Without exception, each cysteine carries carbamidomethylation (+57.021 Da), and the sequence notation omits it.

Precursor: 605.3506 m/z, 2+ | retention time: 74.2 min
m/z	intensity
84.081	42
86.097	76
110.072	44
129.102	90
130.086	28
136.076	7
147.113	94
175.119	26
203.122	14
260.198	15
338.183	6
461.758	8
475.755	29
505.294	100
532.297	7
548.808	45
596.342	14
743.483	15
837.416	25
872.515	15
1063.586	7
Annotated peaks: 84.081 imm. K-NH3, 86.097 imm. L/I, 110.072 imm. H, 129.102 y1-H2O, 130.086 y1-NH3, 147.113 y1, 260.198 y2, 338.183 b3, 475.755 b8^2+, 505.294 y8^2+, 532.297 b9^2+, 548.808 y9^2+, 596.342 precursor-H2O^2+, 743.483 y6, 837.416 b7, 872.515 y7, 1063.586 b9
Peptide matches:
1. LSHEVRDILK - 99%
Precursor mass error: -0.9 ppm
Matched intensity: 92%
Cleavages seen: 7 of 9
Source protein: ABC transporter, ATP-binding protein (PP_1078, Q88NX5)
Location: 175-184
Observed mass: 1208.687 Da

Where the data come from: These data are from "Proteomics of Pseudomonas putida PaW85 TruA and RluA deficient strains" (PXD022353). The sample under study is from Pseudomonas putida KT2440. The sample: strain: PaW85 (KT2440 isogenic); material: whole cells; genotype: truA deletion; medium: M9 glucose + casamino acids; time: mid-log phase. The peptides come from proteins digested with trypsin. MS used: LTQ Orbitrap XL.